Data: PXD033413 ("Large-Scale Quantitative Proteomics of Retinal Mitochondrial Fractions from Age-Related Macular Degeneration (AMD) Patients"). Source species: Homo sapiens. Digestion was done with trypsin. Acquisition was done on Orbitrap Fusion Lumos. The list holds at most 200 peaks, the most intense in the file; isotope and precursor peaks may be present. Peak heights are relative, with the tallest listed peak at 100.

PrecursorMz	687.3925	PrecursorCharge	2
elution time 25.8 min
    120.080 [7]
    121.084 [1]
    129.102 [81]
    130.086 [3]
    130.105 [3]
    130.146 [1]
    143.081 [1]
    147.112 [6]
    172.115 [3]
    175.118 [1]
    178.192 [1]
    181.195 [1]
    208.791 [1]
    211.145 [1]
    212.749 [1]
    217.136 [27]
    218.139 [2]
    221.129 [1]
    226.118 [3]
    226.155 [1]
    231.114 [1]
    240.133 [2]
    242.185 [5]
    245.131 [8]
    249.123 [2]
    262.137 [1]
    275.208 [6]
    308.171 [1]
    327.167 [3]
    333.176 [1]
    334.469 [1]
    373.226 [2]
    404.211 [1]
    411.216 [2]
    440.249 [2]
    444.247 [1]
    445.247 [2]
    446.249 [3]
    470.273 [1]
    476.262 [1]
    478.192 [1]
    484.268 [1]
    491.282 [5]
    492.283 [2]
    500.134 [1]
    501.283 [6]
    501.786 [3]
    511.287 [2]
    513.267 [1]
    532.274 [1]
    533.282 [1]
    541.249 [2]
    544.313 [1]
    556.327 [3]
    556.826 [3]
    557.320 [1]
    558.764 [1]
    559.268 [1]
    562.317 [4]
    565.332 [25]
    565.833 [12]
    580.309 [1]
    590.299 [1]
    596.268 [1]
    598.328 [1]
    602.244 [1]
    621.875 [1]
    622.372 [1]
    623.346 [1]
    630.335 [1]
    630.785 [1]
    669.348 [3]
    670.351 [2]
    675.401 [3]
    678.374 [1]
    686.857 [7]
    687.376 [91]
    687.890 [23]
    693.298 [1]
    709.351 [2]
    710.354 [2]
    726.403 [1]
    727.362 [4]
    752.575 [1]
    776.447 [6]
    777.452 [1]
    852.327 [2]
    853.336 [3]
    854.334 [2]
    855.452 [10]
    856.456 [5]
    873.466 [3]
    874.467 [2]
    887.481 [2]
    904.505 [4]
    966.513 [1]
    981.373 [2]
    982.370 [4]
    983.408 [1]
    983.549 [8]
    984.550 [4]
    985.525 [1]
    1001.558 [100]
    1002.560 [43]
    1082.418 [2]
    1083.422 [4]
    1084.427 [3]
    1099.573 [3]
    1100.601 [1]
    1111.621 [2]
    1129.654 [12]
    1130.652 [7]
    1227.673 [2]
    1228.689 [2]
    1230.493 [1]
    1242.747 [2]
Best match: MIKPQTLASEKK
Estimated confidence: very strong
Chemical formula: C60H108N16O18S | Theoretical neutral mass: 1372.7748 Da | Mass error: -3.2 ppm | Bonds covered: 10 of 11 | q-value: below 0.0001 | Source protein: Peroxiredoxin-like 2A (PRXL2A, Q9BRX8) | Residues: 218-229 | Protein's organism: Homo sapiens | Precursor neutral mass: 1372.770 Da | Stretches of unproven order: S9-E10
Ion assignments: 147.112 [y1], 275.208 [y2], 491.282 [y4], 562.317 [y5], 675.401 [y6], 776.447 [y7], 904.505 [y8], 1001.558 [y9], 501.283 [y9^2+], 1129.654 [y10], 565.332 [y10^2+], 1242.747 [y11], 621.875 [y11^2+], 245.131 [b2], 373.226 [b3], 470.273 [b4], 1099.573 [b10], 1227.673 [b11], 129.102 [y1-H2O], 130.086 [y1-NH3], 544.313 [y5-H2O], 887.481 [y8-NH3], 444.247 [y8-NH3^2+], 983.549 [y9-H2O], 556.327 [y10-H2O^2+], 217.136 [a2], 226.118 [PQ internal], 226.155 [KP internal], 242.185 [IK internal], 327.167 [PQT internal], 440.249 [PQTL internal], 511.287 [PQTLA internal], 130.105 [y1-H2O M+1], 218.139 [a2 M+1], 492.283 [y4 M+1], 501.786 [y9^2+ M+1], 556.826 [y10-H2O^2+ M+1], 565.833 [y10^2+ M+1], 622.372 [y11^2+ M+1], 777.452 [y7 M+1], 984.550 [y9-H2O M+1], 1002.560 [y9 M+1], 1130.652 [y10 M+1]